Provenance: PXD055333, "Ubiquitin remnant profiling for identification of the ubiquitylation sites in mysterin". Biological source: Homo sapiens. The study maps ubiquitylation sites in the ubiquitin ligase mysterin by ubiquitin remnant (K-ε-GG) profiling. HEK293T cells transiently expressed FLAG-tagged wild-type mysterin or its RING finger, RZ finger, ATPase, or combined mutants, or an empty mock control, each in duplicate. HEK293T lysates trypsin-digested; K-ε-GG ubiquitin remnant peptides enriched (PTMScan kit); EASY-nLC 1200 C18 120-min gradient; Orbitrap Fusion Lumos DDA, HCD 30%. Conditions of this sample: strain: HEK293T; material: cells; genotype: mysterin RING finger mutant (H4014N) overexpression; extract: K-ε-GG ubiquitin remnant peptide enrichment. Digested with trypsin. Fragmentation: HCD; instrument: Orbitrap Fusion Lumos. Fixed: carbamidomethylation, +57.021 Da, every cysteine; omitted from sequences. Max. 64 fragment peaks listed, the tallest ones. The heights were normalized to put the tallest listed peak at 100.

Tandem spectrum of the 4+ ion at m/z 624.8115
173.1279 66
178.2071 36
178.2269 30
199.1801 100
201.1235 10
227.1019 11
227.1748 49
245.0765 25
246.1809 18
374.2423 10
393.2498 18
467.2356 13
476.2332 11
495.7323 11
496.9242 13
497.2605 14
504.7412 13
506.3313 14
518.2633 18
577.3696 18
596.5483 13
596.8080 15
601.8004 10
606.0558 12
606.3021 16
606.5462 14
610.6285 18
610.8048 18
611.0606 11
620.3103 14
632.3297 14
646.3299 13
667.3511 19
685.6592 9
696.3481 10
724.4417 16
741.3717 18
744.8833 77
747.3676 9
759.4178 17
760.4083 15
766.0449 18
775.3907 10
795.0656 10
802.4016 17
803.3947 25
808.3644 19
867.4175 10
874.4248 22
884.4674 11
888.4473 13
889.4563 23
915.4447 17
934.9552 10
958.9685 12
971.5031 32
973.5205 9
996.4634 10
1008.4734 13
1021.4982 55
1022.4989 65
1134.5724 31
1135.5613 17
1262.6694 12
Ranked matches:
1. SLK[GG]HSPEDPEKYSCFALFVK (prob. 0.99)
Calculated mass: 2495.2155 Da; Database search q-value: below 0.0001; Observed mass: 2495.217 Da; Stretches of unproven order: S1-L2, K3-H4, P6-E7, V19-K20
Peaks accounted for: 246.18 y2 +VK, 393.25 y3 +F, 506.33 y4 +L, 577.37 y5 +A, 724.44 y6 +F, 884.47 y7 +C, 971.50 y8 +S, 1134.57 y9 +Y, 1262.67 y10 +K, 696.35 y11++ +E, 744.88 y12++ +P, 496.92 y12+++, 802.40 y13++ +D, 915.44 y15++ +PE, 610.63 y15+++, 958.97 y16++ +S, 766.04 y18+++ +K[GG]H, 201.12 b2 +SL, 667.35 b5 +K[GG]HS, 1008.47 b8 +PED, 504.74 b8++, 747.37 b6-NH3, 495.73 b8-H2O++, 173.13 a2, 620.31 prec-H2O++++, 467.24 internal K[GG]HS, 518.26 internal PEKY, 497.26 y12+++ isotope